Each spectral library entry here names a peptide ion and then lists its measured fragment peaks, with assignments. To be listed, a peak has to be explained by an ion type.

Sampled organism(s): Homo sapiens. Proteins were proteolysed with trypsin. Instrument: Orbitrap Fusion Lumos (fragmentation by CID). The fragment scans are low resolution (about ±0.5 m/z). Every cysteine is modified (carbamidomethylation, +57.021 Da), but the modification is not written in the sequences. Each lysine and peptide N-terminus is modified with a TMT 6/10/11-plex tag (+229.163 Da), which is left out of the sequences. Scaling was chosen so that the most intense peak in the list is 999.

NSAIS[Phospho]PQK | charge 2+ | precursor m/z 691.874
601.4 | 999 [y3]
684.3 | 944 [b5-H3PO4]
682.9 | 596 [precursor-H2O++]
783.4 | 256 [y5-H3PO4]
502.3 | 247 [b3]
376.4 | 203 [y1]
941.5 | 193 [y7-H3PO4]
615.3 | 189 [b4]
431.3 | 162 [b2]
344.3 | 144 [b1]
670.3 | 142 [y4-H3PO4]
909.4 | 131 [b7-H3PO4]
602.2 | 69 [y3 isotope]
403.3 | 66 [a2]
474.3 | 57 [a3]
504.3 | 44 [y2]
484.2 | 40 [b3-H2O]
1007.4 | 40 [b7]
685.3 | 37 [b5-H3PO4 isotope]
316.2 | 37 [a1]
413.2 | 23 [b2-H2O]
616.2 | 22 [b4 isotope]
784.4 | 19 [y5-H3PO4 isotope]
377.3 | 18 [y1 isotope]
942.5 | 16 [y7-H3PO4 isotope]
910.4 | 15 [b7-H3PO4 isotope]
671.3 | 15 [y4-H3PO4 isotope]
Match probability: 99%